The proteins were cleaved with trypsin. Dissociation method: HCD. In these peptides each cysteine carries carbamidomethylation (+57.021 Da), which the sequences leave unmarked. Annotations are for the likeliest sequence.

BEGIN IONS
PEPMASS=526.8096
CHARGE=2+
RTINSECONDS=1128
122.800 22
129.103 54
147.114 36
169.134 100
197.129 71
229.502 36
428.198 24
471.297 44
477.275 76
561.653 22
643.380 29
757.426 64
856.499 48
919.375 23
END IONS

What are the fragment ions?
  169.134 a2
  477.275 y10++
  197.129 b2
  757.426 y8
  129.103 y1-H2O
  856.499 y9
  471.297 y5
  147.114 y1
  643.380 y7

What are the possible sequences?
VPVNATPGAVK
Est. probability: 99%

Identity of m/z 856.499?
For m/z 856.499, the assignment is y9: the last 9 residues (VNATPGAVK), charge 1+.

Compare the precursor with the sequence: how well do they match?
The mass error is +1.9 ppm, as the calculated m/z is 526.8086.

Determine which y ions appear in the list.
y1, y5, y7, y8, y9 and y10.

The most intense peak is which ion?
m/z 169.134 is a2: the first 2 residues (VP), charge 1+, minus CO.